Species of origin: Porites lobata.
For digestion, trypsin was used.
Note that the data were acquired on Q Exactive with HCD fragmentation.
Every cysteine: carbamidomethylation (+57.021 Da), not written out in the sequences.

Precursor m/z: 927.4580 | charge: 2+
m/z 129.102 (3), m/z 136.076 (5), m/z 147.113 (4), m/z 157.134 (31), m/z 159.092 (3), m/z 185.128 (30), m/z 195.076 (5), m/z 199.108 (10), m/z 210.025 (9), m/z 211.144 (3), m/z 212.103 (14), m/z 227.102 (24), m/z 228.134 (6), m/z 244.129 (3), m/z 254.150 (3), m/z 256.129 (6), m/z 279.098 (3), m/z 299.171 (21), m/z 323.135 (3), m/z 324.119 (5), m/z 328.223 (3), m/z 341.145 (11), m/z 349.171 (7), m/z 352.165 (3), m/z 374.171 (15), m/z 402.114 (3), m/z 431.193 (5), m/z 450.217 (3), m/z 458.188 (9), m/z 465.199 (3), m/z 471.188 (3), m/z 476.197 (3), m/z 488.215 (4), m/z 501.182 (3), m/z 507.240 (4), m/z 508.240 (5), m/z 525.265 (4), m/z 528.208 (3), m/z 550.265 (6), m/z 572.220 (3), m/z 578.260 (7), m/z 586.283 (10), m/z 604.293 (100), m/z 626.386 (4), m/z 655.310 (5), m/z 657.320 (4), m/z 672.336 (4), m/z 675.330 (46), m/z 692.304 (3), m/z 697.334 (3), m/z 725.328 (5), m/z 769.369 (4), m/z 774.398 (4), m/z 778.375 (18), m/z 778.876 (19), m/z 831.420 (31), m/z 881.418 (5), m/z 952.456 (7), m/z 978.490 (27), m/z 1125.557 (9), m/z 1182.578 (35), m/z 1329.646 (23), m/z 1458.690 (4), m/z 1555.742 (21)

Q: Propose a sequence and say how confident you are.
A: AINPEFGFFGVAPGTSDK
Confidence: 0.99

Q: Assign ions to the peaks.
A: {"y1-H2O": 129.102, "y1": 147.113, "a2": 157.134, "b2": 185.128, "int(PE-CO)": 199.108, "int(NP)": 212.103, "int(PE)": 227.102, "int(IN)": 228.134, "y2-H2O": 244.129, "int(PGT)": 256.129, "b3": 299.171, "int(NPE-H2O)": 323.135, "int(NPE)": 341.145, "y3": 349.171, "int(FGF)": 352.165, "int(PEF)": 374.171, "int(PEFG)": 431.193, "y4": 450.217, "int(PGTSD)": 458.188, "int(NPEF)": 488.215, "y5": 507.240, "b5-NH3": 508.240, "b5": 525.265, "int(PEFGF)": 578.260, "y6-H2O": 586.283, "y6": 604.293, "b6-NH3": 655.310, "y7-H2O": 657.320, "b6": 672.336, "y7": 675.330, "int(PEFGFF)": 725.328, "y15-H2O^2+": 769.369, "y8": 774.398, "y15^2+": 778.375, "y15^2+ isotope": 778.876, "y9": 831.420, "y10": 978.490, "y11": 1125.557, "y12": 1182.578, "y13": 1329.646, "y14": 1458.690, "y15": 1555.742}

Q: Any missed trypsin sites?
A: Missed sites: 0.

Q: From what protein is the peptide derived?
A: phosphoenolpyruvate carboxykinase (GTP) (PLOB_00004380, A0ABN8QEI3), residues 352 to 369.